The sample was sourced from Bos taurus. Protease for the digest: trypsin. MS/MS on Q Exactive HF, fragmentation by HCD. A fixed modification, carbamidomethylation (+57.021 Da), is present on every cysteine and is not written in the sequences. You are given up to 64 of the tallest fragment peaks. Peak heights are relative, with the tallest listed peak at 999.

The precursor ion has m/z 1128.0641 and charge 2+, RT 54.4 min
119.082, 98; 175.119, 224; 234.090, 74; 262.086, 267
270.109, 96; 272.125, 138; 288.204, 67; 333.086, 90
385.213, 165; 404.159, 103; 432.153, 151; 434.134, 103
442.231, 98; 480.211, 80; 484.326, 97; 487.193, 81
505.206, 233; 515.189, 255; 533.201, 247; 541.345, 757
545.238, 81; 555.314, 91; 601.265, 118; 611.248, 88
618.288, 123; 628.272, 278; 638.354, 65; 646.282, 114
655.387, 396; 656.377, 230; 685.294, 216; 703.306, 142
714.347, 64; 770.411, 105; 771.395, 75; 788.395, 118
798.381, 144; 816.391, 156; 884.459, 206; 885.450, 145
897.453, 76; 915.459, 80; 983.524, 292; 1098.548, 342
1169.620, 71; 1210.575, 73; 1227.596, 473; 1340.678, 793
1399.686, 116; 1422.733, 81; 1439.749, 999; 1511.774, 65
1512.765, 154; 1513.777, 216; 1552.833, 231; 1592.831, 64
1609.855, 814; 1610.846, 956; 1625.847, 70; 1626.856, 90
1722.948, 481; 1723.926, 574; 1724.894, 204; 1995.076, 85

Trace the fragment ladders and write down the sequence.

The precursor's neutral mass is 2254.114 Da, given m/z 1128.0641 and charge 2+.

Series: y; read from: C-terminus; start: water plus a proton (19.018):
y1 175.119: +156.101 = R
y2 288.204: +113.085 = L/I
y4 484.326: +196.122 = possibly P + V (order not shown)
y5 541.345: +57.019 = G
y6 655.387: +114.042 = N
y7 770.411: +115.024 = D
y8 884.459: +114.048 = N
y9 983.524: +99.065 = V
y10 1098.548: +115.024 = D
y11 1227.596: +129.048 = E
y12 1340.678: +113.082 = L/I
y13 1439.749: +99.071 = V
y14 1552.833: +113.084 = L/I
y15 1609.855: +57.022 = G
y16 1722.948: +113.093 = L/I
Delta mass, final y ion to intact peptide (MH+): 532.17 = an unassigned stretch

The b ladder begins at 1.007 (a proton) and is read from the N-terminus:
b2 262.086: +261.079 = possibly C(+57.02) + T, or M(+15.99) + N (order not shown)
b4 434.134: +172.048 = possibly D + G (order not shown)
b5 533.201: +99.067 = V
b6 646.282: +113.081 = L/I
b7 703.306: +57.024 = G
b8 816.391: +113.085 = L/I
b9 915.459: +99.068 = V

These steps get as far as <gap 261.079><gap 172.048>VLGLVLEDVNDNG<gap 196.122>LR, leaving the gaps open. Leu and Ile weigh the same, so both are written L.

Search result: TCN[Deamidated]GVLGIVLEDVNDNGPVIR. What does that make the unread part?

261.079: TC[Carbamidomethyl], 261.078 by calculation
172.048: N[Deamidated]G, 172.048 by calculation
196.122: PV, 196.121 by calculation
Calculated mass 2254.126 Da; observed 2254.114 Da.

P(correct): 98%
Interpreted peaks: 175.119: y1 | 234.090: a2 | 262.086: b2 | 272.125: internal-N[Deamidated]GV | 288.204: y2 | 333.086: internal-CN[Deamidated]G | 432.153: internal-CN[Deamidated]GV | 434.134: b4 | 484.326: y4 | 505.206: a5 | 515.189: b5-H2O | 533.201: b5 | 541.345: y5 | 618.288: a6 | 628.272: b6-H2O | 646.282: b6 | 655.387: y6 | 685.294: b7-H2O | 703.306: b7 | 770.411: y7 | 788.395: a8 | 798.381: b8-H2O | 816.391: b8 | 884.459: y8 | 897.453: b9-H2O | 915.459: b9 | 983.524: y9 | 1098.548: y10 | 1210.575: y11-NH3 | 1227.596: y11 | 1340.678: y12 | 1422.733: y13-NH3 | 1439.749: y13 | 1552.833: y14 | 1592.831: y15-NH3 | 1609.855: y15 | 1610.846: y15 isotope | 1722.948: y16